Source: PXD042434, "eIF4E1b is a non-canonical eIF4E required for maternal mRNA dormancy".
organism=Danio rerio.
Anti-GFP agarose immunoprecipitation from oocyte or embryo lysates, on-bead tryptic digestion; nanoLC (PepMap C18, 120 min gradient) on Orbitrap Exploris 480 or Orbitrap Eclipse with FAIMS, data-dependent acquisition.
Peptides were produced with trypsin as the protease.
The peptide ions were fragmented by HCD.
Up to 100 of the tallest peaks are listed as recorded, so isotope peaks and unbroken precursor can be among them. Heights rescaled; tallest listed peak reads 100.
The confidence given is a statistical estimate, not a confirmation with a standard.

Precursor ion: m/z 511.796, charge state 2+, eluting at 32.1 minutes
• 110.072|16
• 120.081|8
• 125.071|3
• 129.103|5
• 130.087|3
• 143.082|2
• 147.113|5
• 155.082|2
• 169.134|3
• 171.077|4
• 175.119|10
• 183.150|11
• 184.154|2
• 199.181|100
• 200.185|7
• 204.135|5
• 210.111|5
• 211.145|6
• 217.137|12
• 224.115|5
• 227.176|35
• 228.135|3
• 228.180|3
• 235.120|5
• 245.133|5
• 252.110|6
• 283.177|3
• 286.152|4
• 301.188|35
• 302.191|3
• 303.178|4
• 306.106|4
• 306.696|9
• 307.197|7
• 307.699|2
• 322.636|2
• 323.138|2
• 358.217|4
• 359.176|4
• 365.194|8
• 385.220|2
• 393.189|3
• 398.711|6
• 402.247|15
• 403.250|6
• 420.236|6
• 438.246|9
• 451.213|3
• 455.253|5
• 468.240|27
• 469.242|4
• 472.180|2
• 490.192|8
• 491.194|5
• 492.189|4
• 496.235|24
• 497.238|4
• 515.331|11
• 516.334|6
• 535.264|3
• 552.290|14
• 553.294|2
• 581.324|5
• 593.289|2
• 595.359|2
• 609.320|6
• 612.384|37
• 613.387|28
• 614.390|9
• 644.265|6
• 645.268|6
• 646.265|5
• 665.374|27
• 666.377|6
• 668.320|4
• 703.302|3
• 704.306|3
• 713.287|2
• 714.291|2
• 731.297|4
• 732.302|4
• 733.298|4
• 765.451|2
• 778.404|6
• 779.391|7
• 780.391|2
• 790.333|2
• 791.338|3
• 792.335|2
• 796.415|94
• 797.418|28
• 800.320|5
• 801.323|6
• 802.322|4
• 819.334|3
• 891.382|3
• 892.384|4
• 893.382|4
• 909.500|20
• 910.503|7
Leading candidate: IIMLNHPGK
Posterior probability: 99%
Molecular formula: C46H79N13O11S
Theoretical neutral mass: 1021.5743 Da
Explained intensity: 60%
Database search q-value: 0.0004
Source protein: Elongation factor 1-alpha (eef1a1l3, Q7ZWA1)
Organism: Danio rerio
Specificity: one end was not made by the enzyme
Order taken from the database: none
Labelled peaks:
- H immonium, 110.072
- y1-18, 129.103
- y1-17, 130.087
- y1, 147.113
- int PG, 155.082
- a2, 199.181
- a2 isotope, 200.185
- y2, 204.135
- int IM-28, 217.137
- int NH-28, 224.115
- b2, 227.176
- int LN, 228.135
- b2 isotope, 228.180
- int HP, 235.120
- int IM, 245.133
- int NH, 252.110
- y3-18, 283.177
- y3, 301.188
- y3 isotope, 302.191
- b3, 358.217
- int MLN, 359.176
- int LNH, 365.194
- y7^2, 398.711
- y4-18, 420.236
- y4, 438.246
- y8^2, 455.253
- int MLNH, 496.235
- int MLNH isotope, 497.238
- y5-17, 535.264
- y5, 552.290
- y5 isotope, 553.294
- y6, 665.374
- y6 isotope, 666.377
- y7-17, 779.391
- y7-17 isotope, 780.391
- y7, 796.415
- y7 isotope, 797.418
- y8, 909.500
- y8 isotope, 910.503